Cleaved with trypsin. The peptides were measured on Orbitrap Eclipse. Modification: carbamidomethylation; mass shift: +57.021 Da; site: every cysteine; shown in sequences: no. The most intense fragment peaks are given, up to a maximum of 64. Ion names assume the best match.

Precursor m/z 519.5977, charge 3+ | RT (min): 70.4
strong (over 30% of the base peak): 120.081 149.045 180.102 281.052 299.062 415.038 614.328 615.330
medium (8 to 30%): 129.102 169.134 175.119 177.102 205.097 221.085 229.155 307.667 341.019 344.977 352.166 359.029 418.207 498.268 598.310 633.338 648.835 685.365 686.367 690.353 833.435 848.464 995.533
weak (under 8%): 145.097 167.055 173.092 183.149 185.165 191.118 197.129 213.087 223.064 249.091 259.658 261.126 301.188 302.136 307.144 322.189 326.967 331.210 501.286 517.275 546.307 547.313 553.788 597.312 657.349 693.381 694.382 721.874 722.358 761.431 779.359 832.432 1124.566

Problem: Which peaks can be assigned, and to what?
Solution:
imm F	120.081
y1+	175.119
b2-CH4SO+	197.129
y4++	259.658
b2+	261.126
internal-TAE	302.136
y2+	322.189
y8++	498.268
y4-NH3+	501.286
y9-H2O++	553.788
y10++	598.310
y5-H2O+	615.330
y5+	633.338
y11++	648.835
y12-CH4SO++	690.353
y12++	722.358
y6+	761.431
y7+	848.464
y8+	995.533
y9+	1124.566

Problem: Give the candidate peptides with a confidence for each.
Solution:
  LM[Oxidation]TAEFSKDPVFR, very strong
Likely co-fragmented peptide: GFFAPVGGER, 2+, precursor 518.77. Ions: b2+ 205.097, b3+ 352.166, y4+ 418.207, y5+ 517.275, y6+ 614.328, y7+ 685.365, y8+ 832.432